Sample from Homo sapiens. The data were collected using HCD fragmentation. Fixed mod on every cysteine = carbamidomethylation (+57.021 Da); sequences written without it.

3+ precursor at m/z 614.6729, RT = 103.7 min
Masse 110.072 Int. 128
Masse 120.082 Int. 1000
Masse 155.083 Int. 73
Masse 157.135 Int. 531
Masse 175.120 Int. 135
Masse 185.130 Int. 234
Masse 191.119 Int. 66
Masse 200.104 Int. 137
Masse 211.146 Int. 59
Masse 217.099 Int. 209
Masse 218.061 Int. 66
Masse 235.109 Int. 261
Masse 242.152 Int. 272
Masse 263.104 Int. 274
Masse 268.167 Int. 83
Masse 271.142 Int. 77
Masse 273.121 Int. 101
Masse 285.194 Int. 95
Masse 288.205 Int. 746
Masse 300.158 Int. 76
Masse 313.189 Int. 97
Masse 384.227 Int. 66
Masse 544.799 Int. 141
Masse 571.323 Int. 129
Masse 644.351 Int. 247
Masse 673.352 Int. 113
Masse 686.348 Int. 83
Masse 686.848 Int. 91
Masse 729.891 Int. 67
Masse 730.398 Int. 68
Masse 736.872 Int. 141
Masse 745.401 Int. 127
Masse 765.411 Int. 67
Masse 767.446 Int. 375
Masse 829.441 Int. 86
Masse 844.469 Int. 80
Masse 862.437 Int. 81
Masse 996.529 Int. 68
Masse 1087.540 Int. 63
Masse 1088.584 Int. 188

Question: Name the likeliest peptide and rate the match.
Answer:
* ALGAALDAAPSHPVPADLR 0.99

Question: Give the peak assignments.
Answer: 110.072 immonium H, 157.135 a2, 175.120 y1, 185.130 b2, 200.104 internal GAA, 242.152 b3, 268.167 internal VPA, 285.194 a4, 288.205 y2, 300.158 internal ALD, 313.189 b4, 384.227 b5, 544.799 y10^2, 571.323 y5, 673.352 y13^2, 729.891 y14^2, 730.398 y14^2+i, 765.411 y15^2, 767.446 y7, 829.441 y17^2, 1088.584 y10

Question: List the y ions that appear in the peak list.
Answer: y1, y2, y5, y7, y10, y13, y14, y15 and y17.

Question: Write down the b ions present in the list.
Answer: b2, b3, b4 and b5.

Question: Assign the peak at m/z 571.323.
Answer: At m/z 571.323: y5, corresponding to the last 5 residues (PADLR), charge 1+.

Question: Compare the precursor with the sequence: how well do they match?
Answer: The deviation from the calculated m/z of 614.6671 is +9.4 ppm.